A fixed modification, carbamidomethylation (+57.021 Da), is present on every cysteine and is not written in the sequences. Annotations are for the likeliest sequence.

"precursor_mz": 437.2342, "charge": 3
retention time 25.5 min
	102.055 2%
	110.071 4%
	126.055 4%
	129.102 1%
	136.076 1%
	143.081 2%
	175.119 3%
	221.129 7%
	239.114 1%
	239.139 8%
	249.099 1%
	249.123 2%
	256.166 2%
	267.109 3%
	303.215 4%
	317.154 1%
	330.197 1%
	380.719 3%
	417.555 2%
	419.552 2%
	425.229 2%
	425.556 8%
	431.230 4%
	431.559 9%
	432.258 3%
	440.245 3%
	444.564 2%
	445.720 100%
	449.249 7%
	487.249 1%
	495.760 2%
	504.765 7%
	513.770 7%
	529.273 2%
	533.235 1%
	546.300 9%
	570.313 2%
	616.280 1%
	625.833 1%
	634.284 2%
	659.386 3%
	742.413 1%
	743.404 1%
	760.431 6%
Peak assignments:
102.06 E immonium
110.07 H immonium
143.08 a1
175.12 y1
256.17 a2
303.22 y2
317.15 b5-H2O++
330.20 y5++
380.72 y6++
431.23 parent-H2O+++
431.56 parent-NH3+++
432.26 y3
440.25 y7-H2O++
449.25 y7++
504.77 y8-H2O++
513.77 y8++
529.27 y4-NH3
533.24 b4-NH3
546.30 y4
570.31 y9++
634.28 b5-NH3
659.39 y5
743.40 y6-NH3
760.43 y6
Top hit: [Acetyl]-QIEHTLNEKR
Est. probability: 0.99
Modified residues: acetylation on the N-terminus | Formula: C55H92N18O19 | Cleavages seen: 9 of 9 | Stretches of unproven order: none

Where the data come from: The sample comes from Homo sapiens. The proteins had been digested by trypsin. Frag. method: HCD.